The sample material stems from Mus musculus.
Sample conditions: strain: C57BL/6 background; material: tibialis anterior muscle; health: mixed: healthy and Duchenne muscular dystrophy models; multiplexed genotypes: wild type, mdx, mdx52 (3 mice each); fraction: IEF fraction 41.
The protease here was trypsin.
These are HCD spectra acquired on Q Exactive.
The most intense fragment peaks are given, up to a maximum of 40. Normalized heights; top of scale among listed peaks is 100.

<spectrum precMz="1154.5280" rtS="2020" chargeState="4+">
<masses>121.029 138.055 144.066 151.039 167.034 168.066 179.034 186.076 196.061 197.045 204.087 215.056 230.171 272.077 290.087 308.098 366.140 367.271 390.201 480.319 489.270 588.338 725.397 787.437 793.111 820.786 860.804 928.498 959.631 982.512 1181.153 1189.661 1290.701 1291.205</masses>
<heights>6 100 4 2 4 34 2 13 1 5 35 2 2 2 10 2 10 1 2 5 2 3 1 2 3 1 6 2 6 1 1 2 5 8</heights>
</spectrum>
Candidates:
* (tmt)-C(cam)VVHYEN(HexNAc4Hex5NeuGc2)STVPEK(tmt)K(tmt) selected as M+1 - 90%
Modified residues: a TMT 6/10/11-plex tag on the N-terminus, carbamidomethylation on C1, an N-glycan of composition HexNAc4Hex5NeuGc2 on N7, a TMT 6/10/11-plex tag on K13 and a TMT 6/10/11-plex tag on K14 | Chemical formula: C181[13C]12H312N29[15N]3O93S | Monoisotopic mass: 4613.0703 Da | Explained intensity: 90% | Cleavages seen: 6 of 13 | Protein: Haptoglobin (Hp, Q61646) | Position in protein: 250-263 | Protein's organism: Mus musculus | Observed mass: 4614.083 Da (M+1 peak)
Fragment matches: 367.271 y2 2+; 959.631 y4; 480.319 y4 2+; 390.201 b1; 489.270 b2; 588.338 b3; 725.397 b4; 138.055 HexNAc fragment; 144.066 HexNAc fragment; 168.066 HexNAc-2H2O; 186.076 HexNAc-H2O; 204.087 HexNAc; 290.087 NeuGc-H2O; 308.098 NeuGc; 366.140 HexHexNAc; 793.111 Y0 3+; 860.804 Y1 3+; 928.498 Y2 3+; 982.512 Y3 3+; 1290.701 Y1 2+; 230.171 cleaved tag; 1291.205 Y1 2+ 13C